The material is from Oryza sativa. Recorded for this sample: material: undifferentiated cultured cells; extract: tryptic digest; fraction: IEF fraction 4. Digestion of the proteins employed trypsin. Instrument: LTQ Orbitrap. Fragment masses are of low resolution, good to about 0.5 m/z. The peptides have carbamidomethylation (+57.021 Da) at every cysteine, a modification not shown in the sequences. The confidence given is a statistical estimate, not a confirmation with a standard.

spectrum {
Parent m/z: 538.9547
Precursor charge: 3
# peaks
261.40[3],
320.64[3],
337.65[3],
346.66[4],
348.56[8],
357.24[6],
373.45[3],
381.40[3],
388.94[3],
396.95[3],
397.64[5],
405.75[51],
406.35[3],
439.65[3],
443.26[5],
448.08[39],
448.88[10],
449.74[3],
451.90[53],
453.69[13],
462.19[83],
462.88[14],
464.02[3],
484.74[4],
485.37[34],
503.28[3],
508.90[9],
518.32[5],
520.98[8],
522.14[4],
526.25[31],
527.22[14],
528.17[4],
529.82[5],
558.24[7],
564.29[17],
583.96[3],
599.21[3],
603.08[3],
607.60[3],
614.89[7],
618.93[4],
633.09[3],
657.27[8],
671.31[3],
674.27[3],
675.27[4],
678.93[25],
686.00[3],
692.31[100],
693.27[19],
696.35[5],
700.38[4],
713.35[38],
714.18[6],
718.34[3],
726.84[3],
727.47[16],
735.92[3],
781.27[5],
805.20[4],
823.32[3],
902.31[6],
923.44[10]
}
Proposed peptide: LRSELNPLQDTSGGK (near certain)
PTMs: none; Molecular formula: C67H115N21O25; Monoisotopic mass: 1613.8373 Da; Mass error: +3.1 ppm; Bonds covered: 5 of 14
Assigned peaks:
y6 564.29
y7 692.31
y7 2+ 346.66
y9 902.31
y9 2+ 451.90
y10 2+ 508.90
b5 599.21
b6 713.35
b7 2+ 405.75
b8 923.44
b8 2+ 462.19
b9 2+ 526.25
b6-NH3 696.35
b8-NH3 2+ or b8-H2O 2+ 453.69
y7 iso1 693.27
b6 iso1 714.18